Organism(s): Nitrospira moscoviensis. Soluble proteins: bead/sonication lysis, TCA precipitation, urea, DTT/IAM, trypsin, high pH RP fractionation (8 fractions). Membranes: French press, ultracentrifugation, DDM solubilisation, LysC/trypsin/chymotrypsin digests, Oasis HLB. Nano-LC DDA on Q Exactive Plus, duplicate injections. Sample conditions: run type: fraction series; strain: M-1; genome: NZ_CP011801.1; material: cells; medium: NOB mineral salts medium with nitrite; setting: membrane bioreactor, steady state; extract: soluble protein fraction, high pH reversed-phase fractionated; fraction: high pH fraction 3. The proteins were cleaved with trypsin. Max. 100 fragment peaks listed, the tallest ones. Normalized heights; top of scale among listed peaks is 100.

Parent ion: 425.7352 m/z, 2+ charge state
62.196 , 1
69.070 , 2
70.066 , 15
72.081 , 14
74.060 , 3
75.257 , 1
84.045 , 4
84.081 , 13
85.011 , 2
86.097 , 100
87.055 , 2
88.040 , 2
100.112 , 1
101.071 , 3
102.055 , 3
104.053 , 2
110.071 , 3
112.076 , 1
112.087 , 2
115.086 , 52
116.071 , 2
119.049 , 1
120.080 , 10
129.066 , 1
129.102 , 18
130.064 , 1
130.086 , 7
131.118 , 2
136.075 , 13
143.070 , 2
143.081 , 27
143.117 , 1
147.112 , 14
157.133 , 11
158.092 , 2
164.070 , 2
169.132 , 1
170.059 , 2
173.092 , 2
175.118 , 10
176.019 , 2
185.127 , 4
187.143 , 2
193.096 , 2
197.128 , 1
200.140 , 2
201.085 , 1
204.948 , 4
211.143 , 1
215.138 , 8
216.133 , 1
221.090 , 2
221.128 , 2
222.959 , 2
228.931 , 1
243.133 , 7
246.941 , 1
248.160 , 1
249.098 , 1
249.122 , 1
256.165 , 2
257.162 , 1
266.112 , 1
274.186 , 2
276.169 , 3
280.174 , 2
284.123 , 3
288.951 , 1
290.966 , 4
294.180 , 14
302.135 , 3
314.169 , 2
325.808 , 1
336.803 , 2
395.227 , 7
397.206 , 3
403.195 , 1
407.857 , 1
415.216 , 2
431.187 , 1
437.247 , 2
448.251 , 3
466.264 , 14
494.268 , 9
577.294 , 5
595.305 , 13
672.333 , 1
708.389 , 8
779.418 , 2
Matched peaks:
y1 147.112
y2 294.180
y3 395.227
y4 466.264
y5 595.305
y6 708.389
b2 143.081
b3 256.165
y1-H2O 129.102
y1-NH3 130.086
y2-H2O 276.169
y4-H2O 448.251
y5-H2O 577.294
a2 115.086
int AL-CO 157.133
int AT 173.092
int AL 185.127
int EA 201.085
int LE-CO 215.138
int TF-CO 221.128
int LE 243.133
int TF 249.122
int EAT-H2O 284.123
int EAT 302.135
int ALE 314.169
int LEAT 415.216
imm T 74.060
imm E-H2O 84.045
imm K-NH3 84.081
imm L/I 86.097
imm E 102.055
imm F 120.080
Putative IDs: {"AALEATFK": "99%"}
Modifications: none
Calculated mass: 849.4596 Da
Precursor error: -4.4 ppm
Explained intensity: 71%
Backbone bonds with an ion: 6 of 7
Residues the ladder does not order: none